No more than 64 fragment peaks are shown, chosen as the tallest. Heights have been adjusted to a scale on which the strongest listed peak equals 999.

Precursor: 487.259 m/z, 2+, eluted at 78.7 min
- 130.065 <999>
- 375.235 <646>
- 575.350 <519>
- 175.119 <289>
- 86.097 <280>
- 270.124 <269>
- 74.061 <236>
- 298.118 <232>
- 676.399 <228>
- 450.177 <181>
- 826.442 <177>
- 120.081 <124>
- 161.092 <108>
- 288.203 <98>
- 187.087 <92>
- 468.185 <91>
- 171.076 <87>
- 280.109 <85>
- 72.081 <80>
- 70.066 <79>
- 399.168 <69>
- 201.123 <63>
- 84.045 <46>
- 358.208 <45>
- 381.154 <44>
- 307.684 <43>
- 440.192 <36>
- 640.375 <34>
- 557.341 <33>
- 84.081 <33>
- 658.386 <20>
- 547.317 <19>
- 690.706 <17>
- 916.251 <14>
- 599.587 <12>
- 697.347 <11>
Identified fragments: 175.119 y1; 288.203 y2; 375.235 y3; 575.350 y5; 676.399 y6; 298.118 b2; 399.168 b3; 358.208 y3-NH3; 557.341 y5-H2O; 658.386 y6-H2O; 280.109 b2-H2O; 381.154 b3-H2O; 468.185 b4-H2O; 84.045 a1; 270.124 a2; 201.123 internal SL; 74.061 imm T; 86.097 imm L/I
Proposed peptides: {"(-17.03)-QWTSLSLR": "almost certain, 99%"}
PTMs: cyclisation to pyroglutamate on the N-terminus
Explained intensity: 61%
Bond coverage: 5 of 7
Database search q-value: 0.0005
Protein match: LIM domain and actin-binding protein 1 (Lima1, Q9ERG0)
Protein's organism: Mus musculus
Observed mass: 972.503 Da
Residues whose order the peaks leave open: Q1-W2, S4-L5

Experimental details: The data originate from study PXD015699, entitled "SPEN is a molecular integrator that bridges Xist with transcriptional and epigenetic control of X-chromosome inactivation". The sample originates from Mus musculus. Sample details: material: nuclear extract; extract: GFP-trap immunoprecipitate. For digestion, trypsin was used. Mass spectrometer: Q Exactive HF-X. Fragmentation method: HCD.